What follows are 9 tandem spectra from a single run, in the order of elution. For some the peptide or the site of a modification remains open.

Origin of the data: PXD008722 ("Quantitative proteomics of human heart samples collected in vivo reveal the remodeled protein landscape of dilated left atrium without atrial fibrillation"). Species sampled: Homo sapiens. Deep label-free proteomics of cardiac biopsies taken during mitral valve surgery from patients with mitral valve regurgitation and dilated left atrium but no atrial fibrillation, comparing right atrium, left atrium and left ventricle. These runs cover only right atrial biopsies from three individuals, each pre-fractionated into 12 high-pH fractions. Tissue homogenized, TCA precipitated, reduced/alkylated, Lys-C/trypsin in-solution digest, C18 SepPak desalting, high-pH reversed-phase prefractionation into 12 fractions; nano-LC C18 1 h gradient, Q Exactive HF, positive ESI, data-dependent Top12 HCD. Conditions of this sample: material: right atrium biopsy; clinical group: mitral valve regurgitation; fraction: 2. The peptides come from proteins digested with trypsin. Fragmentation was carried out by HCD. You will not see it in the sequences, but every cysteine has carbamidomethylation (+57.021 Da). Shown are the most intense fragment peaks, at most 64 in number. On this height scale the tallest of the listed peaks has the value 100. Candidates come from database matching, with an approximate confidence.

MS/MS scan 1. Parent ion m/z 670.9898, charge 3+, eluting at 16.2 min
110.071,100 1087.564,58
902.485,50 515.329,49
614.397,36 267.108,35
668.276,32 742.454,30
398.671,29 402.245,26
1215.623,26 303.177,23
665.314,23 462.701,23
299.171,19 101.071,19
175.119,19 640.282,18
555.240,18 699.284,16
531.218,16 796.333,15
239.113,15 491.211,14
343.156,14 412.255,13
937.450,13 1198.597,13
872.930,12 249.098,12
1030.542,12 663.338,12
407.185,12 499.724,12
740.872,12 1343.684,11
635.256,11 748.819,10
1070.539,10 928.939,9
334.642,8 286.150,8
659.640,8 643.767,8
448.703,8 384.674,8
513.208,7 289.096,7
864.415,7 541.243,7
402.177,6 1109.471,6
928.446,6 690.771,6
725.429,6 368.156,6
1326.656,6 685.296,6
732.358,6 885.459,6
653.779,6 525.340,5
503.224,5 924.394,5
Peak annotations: {"y1 +R": 175.119, "y2 +Q": 303.177, "y3 +V": 402.245, "y4 +L": 515.329, "y5 +V": 614.397, "y6 +Q": 742.454, "y7 +C": 902.485, "y8 +Q": 1030.542, "y9 +G": 1087.564, "y10 +Q": 1215.623, "y11 +Q": 1343.684, "y12++ +H": 740.872, "y14++ +TY": 872.930, "y15++ +E": 937.450, "b2 +HE": 267.108, "b3 +T": 368.156, "b4 +Y": 531.218, "b5 +H": 668.276, "b5++": 334.642, "b6 +Q": 796.333, "b6++": 398.671, "b7 +Q": 924.394, "b7++": 462.701, "b8++ +G": 491.211, "b9 +Q": 1109.471, "b9++": 555.240, "b10++ +C": 635.256, "b11++ +Q": 699.284, "b12++ +V": 748.819, "y2-NH3": 286.150, "y6-NH3": 725.429, "y7-NH3": 885.459, "y9-NH3": 1070.539, "y10-NH3": 1198.597, "y11-NH3": 1326.656, "y12-NH3++": 732.358, "y14-NH3++": 864.415, "y15-H2O++": 928.446, "y15-NH3++": 928.939, "b2-H2O": 249.098, "b4-H2O": 513.208, "b11-NH3++": 690.771, "a2": 239.113, "a4": 503.224, "a5": 640.282, "precursor-NH3+++": 665.314, "QC internal": 289.096, "TYH internal": 402.177, "imm(Q)": 101.071, "imm(H)": 110.071}
Peptide candidates:
1. HETYHQQGQCQVLVQR (confident)
Theoretical neutral mass: 2009.9490 Da | Precursor neutral mass: 2009.948 Da

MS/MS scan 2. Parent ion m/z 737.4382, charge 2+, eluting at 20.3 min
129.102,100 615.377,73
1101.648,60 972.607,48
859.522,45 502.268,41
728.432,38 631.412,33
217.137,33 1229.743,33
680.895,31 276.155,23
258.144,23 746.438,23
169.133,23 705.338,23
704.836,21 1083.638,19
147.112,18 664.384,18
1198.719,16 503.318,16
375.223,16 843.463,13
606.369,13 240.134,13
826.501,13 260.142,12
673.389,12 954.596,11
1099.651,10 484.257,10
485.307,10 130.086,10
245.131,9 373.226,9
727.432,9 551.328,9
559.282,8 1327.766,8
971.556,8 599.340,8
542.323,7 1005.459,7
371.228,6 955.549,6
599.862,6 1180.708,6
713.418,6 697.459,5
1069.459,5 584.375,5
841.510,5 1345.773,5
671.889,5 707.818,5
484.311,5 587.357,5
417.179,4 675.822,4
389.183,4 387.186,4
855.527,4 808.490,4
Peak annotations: none made
Peptide candidates: not identified
Precursor neutral mass: 1472.862 Da

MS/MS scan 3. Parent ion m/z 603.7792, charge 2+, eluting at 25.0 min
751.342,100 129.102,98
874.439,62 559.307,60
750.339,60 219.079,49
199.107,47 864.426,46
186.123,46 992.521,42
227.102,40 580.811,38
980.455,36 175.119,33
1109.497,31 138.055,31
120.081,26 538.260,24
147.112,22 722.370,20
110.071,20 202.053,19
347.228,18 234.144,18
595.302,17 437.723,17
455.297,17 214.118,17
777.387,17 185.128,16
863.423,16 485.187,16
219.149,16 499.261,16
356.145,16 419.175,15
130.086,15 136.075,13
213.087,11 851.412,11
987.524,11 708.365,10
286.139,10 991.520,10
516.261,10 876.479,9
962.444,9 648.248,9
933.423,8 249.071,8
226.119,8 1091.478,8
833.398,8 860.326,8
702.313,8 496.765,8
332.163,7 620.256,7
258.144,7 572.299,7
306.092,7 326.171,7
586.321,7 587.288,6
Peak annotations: none made
Peptide candidates: no peptide assigned
Precursor neutral mass: 1205.544 Da
Part of the spectrum fits: NVKLPDAYER (2+), giving y1 175.119, b2 214.118, b4 455.297, y4 538.260, y6 750.339, y7 863.423, y8 991.520

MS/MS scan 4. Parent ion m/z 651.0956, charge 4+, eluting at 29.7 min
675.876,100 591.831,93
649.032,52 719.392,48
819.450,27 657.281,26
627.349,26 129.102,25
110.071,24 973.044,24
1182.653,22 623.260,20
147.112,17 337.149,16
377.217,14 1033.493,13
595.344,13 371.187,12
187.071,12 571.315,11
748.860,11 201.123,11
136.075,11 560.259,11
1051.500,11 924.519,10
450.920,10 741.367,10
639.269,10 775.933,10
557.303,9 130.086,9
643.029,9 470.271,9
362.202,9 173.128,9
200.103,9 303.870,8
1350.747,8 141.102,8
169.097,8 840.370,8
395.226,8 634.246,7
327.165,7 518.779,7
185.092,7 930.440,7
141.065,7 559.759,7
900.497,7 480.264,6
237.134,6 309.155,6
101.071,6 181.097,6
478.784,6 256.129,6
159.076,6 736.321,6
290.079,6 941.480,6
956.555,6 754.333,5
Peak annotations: {"y1 +K": 147.112, "y6": 571.315, "y9 +TKR": 956.555, "y9++": 478.784, "y11 +PE": 1182.653, "y11++": 591.831, "y12++ +A": 627.349, "y13 +P": 1350.747, "y13++": 675.876, "y13+++": 450.920, "y14++ +S": 719.392, "y15++ +L": 775.933, "y16++ +S": 819.450, "y18++ +PL": 924.519, "y19++ +P": 973.044, "y19+++": 649.032, "b2 +AD": 187.071, "b7": 657.281, "b8 +P": 754.333, "b11 +PLS": 1051.500, "y1-H2O": 129.102, "y1-NH3": 130.086, "y2-NH3": 201.123, "y9-NH3++": 470.271, "b7-H2O": 639.269, "b8-H2O": 736.321, "b11-H2O": 1033.493, "a2": 159.076, "PA-CO internal": 141.102, "PA internal": 169.097, "SP internal": 185.092, "QA internal": 200.103, "GPT internal": 256.129, "PTQ-H2O internal": 309.155, "PTQ internal": 327.165, "PPLS internal": 395.226, "PPLSLS internal": 595.344, "imm(Q)": 101.071}
Peptide candidates:
1. ADSGPTQPPLSLSPAPETKRPGQAAK (fairly confident)
Theoretical neutral mass: 2600.3558 Da | Precursor neutral mass: 2600.353 Da

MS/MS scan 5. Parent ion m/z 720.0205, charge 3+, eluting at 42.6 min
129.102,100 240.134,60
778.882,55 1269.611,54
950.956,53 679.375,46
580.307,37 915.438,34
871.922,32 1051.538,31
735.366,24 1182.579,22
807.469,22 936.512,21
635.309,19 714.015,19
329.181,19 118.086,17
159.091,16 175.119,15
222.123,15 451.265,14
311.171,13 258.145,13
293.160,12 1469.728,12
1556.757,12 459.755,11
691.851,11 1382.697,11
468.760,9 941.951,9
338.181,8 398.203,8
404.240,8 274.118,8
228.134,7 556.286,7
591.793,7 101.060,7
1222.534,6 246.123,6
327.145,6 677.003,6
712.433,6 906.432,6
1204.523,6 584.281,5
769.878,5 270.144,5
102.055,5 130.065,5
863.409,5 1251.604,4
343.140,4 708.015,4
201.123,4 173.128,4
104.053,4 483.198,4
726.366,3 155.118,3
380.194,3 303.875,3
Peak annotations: {"y1 +R": 175.119, "y2 +Y": 338.181, "y3 +L": 451.265, "y4 +E": 580.307, "y5 +V": 679.375, "y6 +K": 807.469, "y6++": 404.240, "y7 +E": 936.512, "y7++": 468.760, "y8 +D": 1051.538, "y9 +M": 1182.579, "y9++": 591.793, "y10 +S": 1269.611, "y10++": 635.309, "y11 +L": 1382.697, "y11++": 691.851, "y12 +S": 1469.728, "y12++": 735.366, "y13 +S": 1556.757, "y13++": 778.882, "y14++ +W": 871.922, "y15++ +S": 915.438, "y16++ +A": 950.956, "y17+++ +K": 677.003, "b2 +EK": 258.145, "b3 +A": 329.181, "b11": 1222.534, "y7-H2O++": 459.755, "y10-H2O": 1251.604, "y12-H2O++": 726.366, "y13-H2O++": 769.878, "y14-NH3++": 863.409, "y15-H2O++": 906.432, "y16-H2O++": 941.951, "b2-H2O": 240.134, "b3-H2O": 311.171, "b4-H2O": 398.203, "b5-H2O": 584.281, "b11-H2O": 1204.523, "a1": 102.055, "precursor-H2O+++": 714.015, "SL-CO internal": 173.128, "SL internal": 201.123, "SW-CO internal": 246.123, "SW internal": 274.118, "imm(M)": 104.053, "imm(W)": 159.091}
Peptide candidates:
1. EKASWSSLSMDEKVELYR (confident)
Theoretical neutral mass: 2157.0412 Da | Precursor neutral mass: 2157.040 Da

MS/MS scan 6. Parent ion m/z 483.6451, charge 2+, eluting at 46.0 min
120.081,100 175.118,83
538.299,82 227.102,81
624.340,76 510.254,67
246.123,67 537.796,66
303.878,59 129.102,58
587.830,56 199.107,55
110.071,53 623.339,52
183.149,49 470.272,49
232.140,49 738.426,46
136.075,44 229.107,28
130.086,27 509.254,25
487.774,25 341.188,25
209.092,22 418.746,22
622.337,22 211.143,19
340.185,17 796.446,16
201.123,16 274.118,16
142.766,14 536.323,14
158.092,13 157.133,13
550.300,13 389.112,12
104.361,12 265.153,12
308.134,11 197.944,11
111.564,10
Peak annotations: none made
Peptide candidates: unknown
Precursor neutral mass: 965.276 Da

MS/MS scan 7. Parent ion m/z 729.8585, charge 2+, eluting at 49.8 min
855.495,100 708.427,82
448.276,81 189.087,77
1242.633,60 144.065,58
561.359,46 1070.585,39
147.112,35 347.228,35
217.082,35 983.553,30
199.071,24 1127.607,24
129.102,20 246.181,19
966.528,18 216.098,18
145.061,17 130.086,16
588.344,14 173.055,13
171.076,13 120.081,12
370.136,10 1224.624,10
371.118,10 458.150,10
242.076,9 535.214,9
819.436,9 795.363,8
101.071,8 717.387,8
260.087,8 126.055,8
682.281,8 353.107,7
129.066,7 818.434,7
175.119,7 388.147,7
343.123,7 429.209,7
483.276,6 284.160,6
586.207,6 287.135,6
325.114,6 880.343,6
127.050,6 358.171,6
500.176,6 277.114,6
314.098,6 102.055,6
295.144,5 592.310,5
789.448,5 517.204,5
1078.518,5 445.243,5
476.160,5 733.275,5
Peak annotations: none made
Peptide candidates: no reliable match
Precursor neutral mass: 1457.702 Da

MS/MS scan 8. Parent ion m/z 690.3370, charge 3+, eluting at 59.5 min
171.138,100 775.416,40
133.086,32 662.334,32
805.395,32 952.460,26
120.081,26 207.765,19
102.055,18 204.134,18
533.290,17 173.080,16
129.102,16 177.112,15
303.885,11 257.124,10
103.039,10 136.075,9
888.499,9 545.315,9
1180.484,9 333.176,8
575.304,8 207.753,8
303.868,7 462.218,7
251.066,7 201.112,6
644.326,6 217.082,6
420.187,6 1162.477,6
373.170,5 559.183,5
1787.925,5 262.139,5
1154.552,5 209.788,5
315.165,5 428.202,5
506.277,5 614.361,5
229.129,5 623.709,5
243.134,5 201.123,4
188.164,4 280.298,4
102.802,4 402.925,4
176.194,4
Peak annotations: none made
Peptide candidates: unknown
Precursor neutral mass: 2067.989 Da

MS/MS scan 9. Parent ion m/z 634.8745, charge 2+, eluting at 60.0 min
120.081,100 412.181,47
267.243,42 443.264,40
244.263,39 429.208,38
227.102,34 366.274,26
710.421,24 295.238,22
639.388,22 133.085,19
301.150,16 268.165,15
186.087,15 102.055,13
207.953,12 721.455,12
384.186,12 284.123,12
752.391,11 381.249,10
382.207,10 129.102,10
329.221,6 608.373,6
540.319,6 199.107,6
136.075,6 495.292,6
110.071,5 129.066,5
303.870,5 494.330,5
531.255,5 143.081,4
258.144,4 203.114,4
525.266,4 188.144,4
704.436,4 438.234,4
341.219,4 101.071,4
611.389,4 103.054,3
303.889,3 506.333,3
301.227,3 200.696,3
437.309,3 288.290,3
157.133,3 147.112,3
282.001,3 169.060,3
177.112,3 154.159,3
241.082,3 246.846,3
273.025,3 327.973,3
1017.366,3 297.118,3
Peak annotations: none made
Peptide candidates: unknown
Precursor neutral mass: 1267.734 Da